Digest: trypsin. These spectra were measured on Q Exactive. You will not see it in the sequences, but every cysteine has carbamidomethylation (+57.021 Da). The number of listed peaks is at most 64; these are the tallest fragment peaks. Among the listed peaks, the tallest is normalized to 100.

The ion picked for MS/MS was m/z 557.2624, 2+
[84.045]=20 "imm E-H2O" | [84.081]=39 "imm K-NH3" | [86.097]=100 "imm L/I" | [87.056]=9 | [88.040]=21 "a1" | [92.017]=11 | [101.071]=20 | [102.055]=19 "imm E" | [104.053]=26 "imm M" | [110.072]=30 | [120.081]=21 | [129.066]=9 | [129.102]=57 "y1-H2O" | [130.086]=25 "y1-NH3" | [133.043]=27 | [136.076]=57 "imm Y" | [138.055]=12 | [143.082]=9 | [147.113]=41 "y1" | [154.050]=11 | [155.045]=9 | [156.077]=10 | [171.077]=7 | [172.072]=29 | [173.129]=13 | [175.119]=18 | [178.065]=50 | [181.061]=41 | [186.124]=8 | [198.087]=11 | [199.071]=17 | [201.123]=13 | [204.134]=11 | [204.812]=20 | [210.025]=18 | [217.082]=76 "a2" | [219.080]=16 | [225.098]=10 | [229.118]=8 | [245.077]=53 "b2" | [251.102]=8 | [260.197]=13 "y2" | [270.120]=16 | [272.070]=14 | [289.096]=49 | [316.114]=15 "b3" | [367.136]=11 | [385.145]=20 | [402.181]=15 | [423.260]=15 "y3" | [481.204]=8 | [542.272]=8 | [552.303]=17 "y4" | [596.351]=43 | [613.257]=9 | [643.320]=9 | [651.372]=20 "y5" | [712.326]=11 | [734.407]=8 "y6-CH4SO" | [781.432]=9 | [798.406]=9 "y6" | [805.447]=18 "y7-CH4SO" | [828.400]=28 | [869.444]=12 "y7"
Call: DEAM(ox)VEYLK (99%)
Precursor error: +3.8 ppm
Share of listed intensity explained: 48%
Bond coverage: 7 of 8
Observed mass: 1112.510 Da
Stretches of unproven order: D1-E2